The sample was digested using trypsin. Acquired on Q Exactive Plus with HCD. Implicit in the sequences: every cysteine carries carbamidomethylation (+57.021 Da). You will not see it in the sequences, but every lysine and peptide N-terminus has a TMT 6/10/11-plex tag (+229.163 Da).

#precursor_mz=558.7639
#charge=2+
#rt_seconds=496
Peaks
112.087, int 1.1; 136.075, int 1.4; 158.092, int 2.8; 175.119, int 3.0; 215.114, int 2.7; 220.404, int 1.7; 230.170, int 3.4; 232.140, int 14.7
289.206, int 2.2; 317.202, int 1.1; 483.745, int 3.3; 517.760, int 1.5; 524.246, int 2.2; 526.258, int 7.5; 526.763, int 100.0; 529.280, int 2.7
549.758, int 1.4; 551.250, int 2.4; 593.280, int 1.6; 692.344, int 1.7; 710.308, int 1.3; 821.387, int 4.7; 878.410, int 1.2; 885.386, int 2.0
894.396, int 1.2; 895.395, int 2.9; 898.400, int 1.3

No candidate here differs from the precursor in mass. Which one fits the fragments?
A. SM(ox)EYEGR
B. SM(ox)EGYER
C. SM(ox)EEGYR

It's A: SM(ox)EYEGR. How many b and y ions match? 6 for A, 4 for B and 4 for C.

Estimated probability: 0.99
Interpreted peaks: imm(R-NH3) 112.087; imm(Y) 136.075; y_1-NH3+ 158.092; y_1+ 175.119; y_2-NH3+ 215.114; whole tag 230.170; y_2+ 232.140; a_1+ 289.206; b_1+ 317.202; y_4+ 524.246; precursor-CH4SO++ 526.763; b_3-CH4SO+ 529.280; precursor-H2O++ 549.758; b_3+ 593.280; b_4-CH4SO+ 692.344; b_5-CH4SO+ 821.387; b_6-CH4SO+ 878.410; b_5+ 885.386